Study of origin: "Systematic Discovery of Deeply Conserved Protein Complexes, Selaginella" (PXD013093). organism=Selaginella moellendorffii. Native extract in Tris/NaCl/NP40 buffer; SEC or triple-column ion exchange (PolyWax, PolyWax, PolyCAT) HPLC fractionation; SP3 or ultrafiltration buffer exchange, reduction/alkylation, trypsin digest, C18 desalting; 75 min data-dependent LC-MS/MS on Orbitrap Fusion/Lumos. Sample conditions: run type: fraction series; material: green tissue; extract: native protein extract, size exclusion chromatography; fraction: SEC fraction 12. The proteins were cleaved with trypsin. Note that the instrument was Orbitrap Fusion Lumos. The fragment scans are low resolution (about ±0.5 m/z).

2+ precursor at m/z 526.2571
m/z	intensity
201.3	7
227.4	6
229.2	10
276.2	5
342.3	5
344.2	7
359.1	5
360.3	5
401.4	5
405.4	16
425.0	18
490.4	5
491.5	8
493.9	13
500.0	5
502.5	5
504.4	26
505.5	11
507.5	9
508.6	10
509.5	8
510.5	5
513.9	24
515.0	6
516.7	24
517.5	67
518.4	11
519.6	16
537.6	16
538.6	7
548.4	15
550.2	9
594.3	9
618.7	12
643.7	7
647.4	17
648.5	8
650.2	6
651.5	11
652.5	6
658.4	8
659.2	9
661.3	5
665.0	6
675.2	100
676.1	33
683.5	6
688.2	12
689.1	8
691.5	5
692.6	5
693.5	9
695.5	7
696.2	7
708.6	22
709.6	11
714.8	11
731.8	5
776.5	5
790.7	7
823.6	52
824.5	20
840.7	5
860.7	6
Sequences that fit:
1. DLDGFVETR - 99%
Mods: none
Error: +1.4 ppm
Share of listed intensity explained: 40%
Backbone bonds with an ion: 6 of 8
Precursor neutral mass: 1050.500 Da
Residues whose order the peaks leave open: D1-L2, T8-R9
Fragment assignments: [(276.2, "y2"), (405.4, "y3"), (504.4, "y4"), (651.5, "y5"), (708.6, "y6"), (823.6, "y7"), (229.2, "b2"), (344.2, "b3"), (401.4, "b4"), (548.4, "b5"), (647.4, "b6"), (776.5, "b7"), (691.5, "y6-NH3"), (201.3, "a2"), (517.5, "p-H2O^2"), (505.5, "y4 iso1"), (648.5, "b6 iso1"), (652.5, "y5 iso1"), (709.6, "y6 iso1"), (824.5, "y7 iso1")]